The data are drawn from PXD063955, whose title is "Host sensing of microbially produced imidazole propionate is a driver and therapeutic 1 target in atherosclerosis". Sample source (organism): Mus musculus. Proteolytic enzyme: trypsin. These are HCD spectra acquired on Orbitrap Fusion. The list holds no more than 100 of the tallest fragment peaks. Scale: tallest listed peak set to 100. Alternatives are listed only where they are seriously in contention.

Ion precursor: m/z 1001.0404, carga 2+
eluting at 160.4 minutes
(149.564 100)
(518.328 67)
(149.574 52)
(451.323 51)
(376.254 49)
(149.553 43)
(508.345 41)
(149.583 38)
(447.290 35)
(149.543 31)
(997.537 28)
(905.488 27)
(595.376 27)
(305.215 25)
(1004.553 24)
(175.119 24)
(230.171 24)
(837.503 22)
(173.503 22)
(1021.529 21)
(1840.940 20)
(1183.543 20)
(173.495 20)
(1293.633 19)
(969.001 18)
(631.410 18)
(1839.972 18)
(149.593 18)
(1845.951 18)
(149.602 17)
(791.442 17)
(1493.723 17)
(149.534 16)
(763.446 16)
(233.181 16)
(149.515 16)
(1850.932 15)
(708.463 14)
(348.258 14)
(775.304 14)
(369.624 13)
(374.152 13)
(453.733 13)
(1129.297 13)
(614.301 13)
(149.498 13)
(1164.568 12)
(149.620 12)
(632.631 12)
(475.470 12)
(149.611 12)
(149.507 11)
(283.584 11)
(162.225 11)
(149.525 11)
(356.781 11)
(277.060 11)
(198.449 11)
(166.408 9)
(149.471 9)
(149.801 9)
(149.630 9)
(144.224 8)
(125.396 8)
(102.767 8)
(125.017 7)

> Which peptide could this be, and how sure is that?
(tmtpro)-AAALC(cam)NVC(cam)ELSGK(tmtpro) (secure)

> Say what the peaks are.
451.323: y1 +K(tmtpro) | 508.345: y2 +G | 595.376: y3 +S | 708.463: y4 +L | 837.503: y5 +E | 997.537: y6 +C(cam) | 376.254: b1 +(tmtpro)-A | 447.290: b2 +A | 518.328: b3 +A | 631.410: b4 +L | 791.442: b5 +C(cam) | 905.488: b6 +N | 1004.553: b7 +V | 1293.633: b9 +C(cam)E | 348.258: a1 | 763.446: a5 | 374.152: int(C(cam)NV) | 305.215: cleaved tag